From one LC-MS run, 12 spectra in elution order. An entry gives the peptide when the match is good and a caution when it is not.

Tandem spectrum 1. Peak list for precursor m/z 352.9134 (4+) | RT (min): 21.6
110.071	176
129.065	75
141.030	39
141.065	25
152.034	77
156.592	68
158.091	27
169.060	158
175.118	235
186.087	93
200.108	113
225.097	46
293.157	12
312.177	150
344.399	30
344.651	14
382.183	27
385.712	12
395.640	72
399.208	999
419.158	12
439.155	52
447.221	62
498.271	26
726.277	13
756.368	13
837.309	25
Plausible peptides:
1. GQDNTHGNSVSHR (prob. 99%)
Bond coverage: 8 of 12
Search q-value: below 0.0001
Peak identities:
mz,ion
175.118,y1 +R
312.177,y2 +H
156.592,y2²⁺
399.208,y3 +S
200.108,y3²⁺
498.271,y4 +V
293.157,y5²⁺ +S
756.368,y7 +GN
447.221,y8²⁺ +H
186.087,b2 +GQ
382.183,y3-NH3
169.060,b2-NH3
158.091,a2
225.097,internal-SH
110.071,imm. H

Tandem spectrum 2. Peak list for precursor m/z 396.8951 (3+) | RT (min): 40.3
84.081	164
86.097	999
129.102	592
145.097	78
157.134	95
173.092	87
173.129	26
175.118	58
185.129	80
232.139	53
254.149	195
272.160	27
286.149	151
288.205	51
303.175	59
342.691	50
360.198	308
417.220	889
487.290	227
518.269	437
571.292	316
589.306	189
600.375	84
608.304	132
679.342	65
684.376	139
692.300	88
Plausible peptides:
1. SKATVLATGGAGR (prob. 98%)
Bond coverage: 8 of 12
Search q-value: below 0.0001
Peak identities:
mz,ion
175.118,y1 +R
232.139,y2 +G
303.175,y3 +A
360.198,y4 +G
417.220,y5 +G
518.269,y6 +T
589.306,y7 +A
487.290,b5
600.375,b6 +L
286.149,y3-NH3
571.292,y7-H2O
684.376,y8-H2O
342.691,y8-H2O²⁺
145.097,internal-AT-CO
157.134,internal-LA-CO
173.092,internal-AT
185.129,internal-LA
254.149,internal-ATV-H2O
272.160,internal-ATV
84.081,imm. K-NH3
86.097,imm. L/I

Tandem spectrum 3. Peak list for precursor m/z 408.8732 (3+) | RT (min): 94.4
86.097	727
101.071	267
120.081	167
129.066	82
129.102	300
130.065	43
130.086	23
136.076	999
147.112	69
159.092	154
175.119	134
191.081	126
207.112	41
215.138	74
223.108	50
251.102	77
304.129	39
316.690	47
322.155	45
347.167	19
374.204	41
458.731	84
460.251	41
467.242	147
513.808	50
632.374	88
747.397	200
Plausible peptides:
1. GAYWDSEIKR (prob. 99%)
Bond coverage: 5 of 9
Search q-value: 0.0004
Peak identities:
mz,ion
175.119,y1 +R
632.374,y5
316.690,y5²⁺
747.397,y6 +D
374.204,y6²⁺
467.242,y7²⁺ +W
129.066,b2 +GA
458.731,y7-NH3²⁺
101.071,a2
86.097,imm. L/I
136.076,imm. Y
159.092,imm. W

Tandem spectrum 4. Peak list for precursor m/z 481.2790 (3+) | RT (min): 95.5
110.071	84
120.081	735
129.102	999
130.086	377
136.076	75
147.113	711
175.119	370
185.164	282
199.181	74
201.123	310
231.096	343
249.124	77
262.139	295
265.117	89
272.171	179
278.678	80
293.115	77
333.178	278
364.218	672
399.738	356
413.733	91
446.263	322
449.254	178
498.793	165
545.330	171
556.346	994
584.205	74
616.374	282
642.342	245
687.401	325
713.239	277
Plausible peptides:
1. MRKPELAAVIADK (prob. 99%)
Bond coverage: 8 of 12
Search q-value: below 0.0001
Peak identities:
mz,ion
147.113,y1 +K
262.139,y2 +D
333.178,y3 +A
446.263,y4 +I
545.330,y5 +V
616.374,y6 +A
687.401,y7 +A
642.342,b5
413.733,b7²⁺ +LA
449.254,b8²⁺ +A
498.793,b9²⁺ +V
129.102,y1-H2O
130.086,y1-NH3

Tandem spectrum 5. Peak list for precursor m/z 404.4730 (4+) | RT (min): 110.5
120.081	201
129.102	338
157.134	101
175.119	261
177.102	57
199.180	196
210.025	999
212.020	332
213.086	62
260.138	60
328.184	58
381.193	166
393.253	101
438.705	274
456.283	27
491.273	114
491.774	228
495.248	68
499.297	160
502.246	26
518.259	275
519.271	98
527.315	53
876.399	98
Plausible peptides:
1. VKIDVAIDDKDLDR (prob. 90%)
Bond coverage: 6 of 13
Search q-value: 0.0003
Peak identities:
mz,ion
175.119,y1 +R
518.259,y4 +DLD
381.193,y6²⁺ +DK
876.399,y7 +D
438.705,y7²⁺
495.248,y8²⁺ +I
456.283,b4
328.184,internal-IDV

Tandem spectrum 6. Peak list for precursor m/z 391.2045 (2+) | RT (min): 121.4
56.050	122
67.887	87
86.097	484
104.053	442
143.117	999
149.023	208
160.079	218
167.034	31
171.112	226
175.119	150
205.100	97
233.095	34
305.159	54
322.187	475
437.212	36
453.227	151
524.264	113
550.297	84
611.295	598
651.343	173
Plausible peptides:
1. GLSAMFR (prob. 99%)
Bond coverage: 5 of 6
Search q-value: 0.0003
Peak identities:
mz,ion
175.119,y1 +R
322.187,y2 +F
453.227,y3 +M
524.264,y4 +A
611.295,y5 +S
171.112,b2 +GL
305.159,y2-NH3
143.117,a2
86.097,imm. L/I
104.053,imm. M

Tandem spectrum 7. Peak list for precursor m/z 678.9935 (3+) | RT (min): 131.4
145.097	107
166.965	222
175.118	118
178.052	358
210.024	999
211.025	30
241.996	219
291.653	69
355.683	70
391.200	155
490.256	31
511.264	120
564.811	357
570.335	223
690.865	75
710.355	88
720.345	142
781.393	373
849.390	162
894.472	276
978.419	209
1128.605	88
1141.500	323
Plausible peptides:
1. RGAPEAQALYEETEESVR (prob. 99%)
Bond coverage: 10 of 17
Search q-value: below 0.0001
Peak identities:
mz,ion
175.118,y1 +R
490.256,y4 +ESV
720.345,y6 +TE
849.390,y7 +E
978.419,y8 +E
1141.500,y9 +Y
511.264,b5
291.653,b6²⁺ +A
710.355,b7 +Q
355.683,b7²⁺
781.393,b8 +A
391.200,b8²⁺
894.472,b9 +L

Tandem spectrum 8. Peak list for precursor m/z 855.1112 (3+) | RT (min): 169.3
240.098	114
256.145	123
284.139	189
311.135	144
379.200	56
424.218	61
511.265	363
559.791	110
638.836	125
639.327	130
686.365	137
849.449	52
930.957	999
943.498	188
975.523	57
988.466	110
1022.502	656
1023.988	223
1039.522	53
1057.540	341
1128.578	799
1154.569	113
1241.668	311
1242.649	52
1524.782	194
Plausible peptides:
1. QQAIYAHLNPWIANGSIHAVTMK (prob. 90%)
Bond coverage: 7 of 22
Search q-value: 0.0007
Peak identities:
mz,ion
379.200,y3 +TMK
686.365,y6 +HAV
943.498,y9 +GSI
1057.540,y10 +N
1128.578,y11 +A
1241.668,y12 +I
1524.782,y14 +PW
1039.522,b9
240.098,b2-NH3
311.135,b3-NH3
424.218,b4-NH3
1022.502,b9-NH3
511.265,b9-H2O²⁺
559.791,b10-H2O²⁺
930.957,b17-NH3²⁺
849.449,prec-NH3³⁺
256.145,internal-PW-CO
284.139,internal-PW

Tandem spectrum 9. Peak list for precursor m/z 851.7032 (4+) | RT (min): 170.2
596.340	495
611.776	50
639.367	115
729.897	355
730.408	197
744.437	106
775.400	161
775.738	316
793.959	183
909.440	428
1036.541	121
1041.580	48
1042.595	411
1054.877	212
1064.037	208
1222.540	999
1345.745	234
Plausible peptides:
1. IKGSVLVLHGASDPLVPKEQLPAFEDEMNAAK (prob. 60%)
Peak identities:
mz,ion
1222.540,y11
611.776,y11²⁺
909.440,y16²⁺
1064.037,y19²⁺ +PLV
1054.877,y30³⁺
639.367,b13²⁺
744.437,b15²⁺ +PL
793.959,b16²⁺ +V
596.340,internal-PKEQL

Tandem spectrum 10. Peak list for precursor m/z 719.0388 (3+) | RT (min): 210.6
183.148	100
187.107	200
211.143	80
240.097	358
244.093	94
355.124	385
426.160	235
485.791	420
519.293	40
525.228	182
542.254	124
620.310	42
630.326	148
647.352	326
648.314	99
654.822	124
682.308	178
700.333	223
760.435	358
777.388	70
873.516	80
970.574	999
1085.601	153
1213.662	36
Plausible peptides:
1. QQDAVASIEQDPLIQQMIK (prob. 99%)
Bond coverage: 9 of 18
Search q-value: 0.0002
Peak identities:
mz,ion
519.293,y4
647.352,y5 +Q
760.435,y6 +I
873.516,y7 +L
970.574,y8 +P
485.791,y8²⁺
1085.601,y9 +D
1213.662,y10 +Q
542.254,b5
700.333,b7 +AS
630.326,y5-NH3
240.097,b2-NH3
355.124,b3-NH3
426.160,b4-NH3
525.228,b5-NH3
682.308,b7-H2O
183.148,internal-PL-CO
211.143,internal-PL
244.093,internal-QD

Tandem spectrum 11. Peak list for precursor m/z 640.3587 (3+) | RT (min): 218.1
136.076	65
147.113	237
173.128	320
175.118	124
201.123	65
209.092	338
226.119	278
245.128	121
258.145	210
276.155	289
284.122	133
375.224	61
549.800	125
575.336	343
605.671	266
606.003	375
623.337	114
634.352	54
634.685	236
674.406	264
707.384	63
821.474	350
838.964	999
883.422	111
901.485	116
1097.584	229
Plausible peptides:
1. NKTNRLEELFVSLVEK (prob. 90%)
Bond coverage: 7 of 15
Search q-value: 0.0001
Peak identities:
mz,ion
147.113,y1 +K
276.155,y2 +E
375.224,y3 +V
575.336,y5 +SL
674.406,y6 +V
821.474,y7 +F
838.964,y14²⁺
549.800,b9²⁺
623.337,b10²⁺ +F
258.145,y2-H2O
226.119,b2-NH3
707.384,b12-H2O²⁺
634.352,prec-H2O³⁺
634.685,prec-NH3³⁺
173.128,internal-SL-CO
201.123,internal-SL

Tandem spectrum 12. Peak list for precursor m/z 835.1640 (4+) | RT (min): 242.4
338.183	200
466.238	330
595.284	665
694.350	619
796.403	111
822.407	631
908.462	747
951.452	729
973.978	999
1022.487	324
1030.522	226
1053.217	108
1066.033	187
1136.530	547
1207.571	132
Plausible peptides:
1. GLKQVTDTGAIDKMLDEMLAANAEQVEQYR (prob. 90%)
Bond coverage: 12 of 29
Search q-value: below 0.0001
Peak identities:
mz,ion
338.183,y2 +YR
466.238,y3 +Q
595.284,y4 +E
694.350,y5 +V
822.407,y6 +Q
951.452,y7 +E
1022.487,y8 +A
1136.530,y9 +N
1207.571,y10 +A
908.462,b17²⁺
973.978,b18²⁺ +M
1030.522,b19²⁺ +L
1066.033,b20²⁺ +A
796.403,b23³⁺ +ANA

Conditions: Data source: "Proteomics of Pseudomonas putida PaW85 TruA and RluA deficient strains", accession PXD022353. The origin of the sample is Pseudomonas putida KT2440. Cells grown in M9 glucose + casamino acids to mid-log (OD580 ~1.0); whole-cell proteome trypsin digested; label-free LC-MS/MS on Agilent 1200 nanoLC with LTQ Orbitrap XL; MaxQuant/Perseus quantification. Recorded for this sample: strain: PaW85 (KT2440 isogenic); material: whole cells; genotype: truA deletion; medium: M9 glucose + casamino acids; time: mid-log phase. The protease used was trypsin. The mass spectrometer was LTQ Orbitrap XL.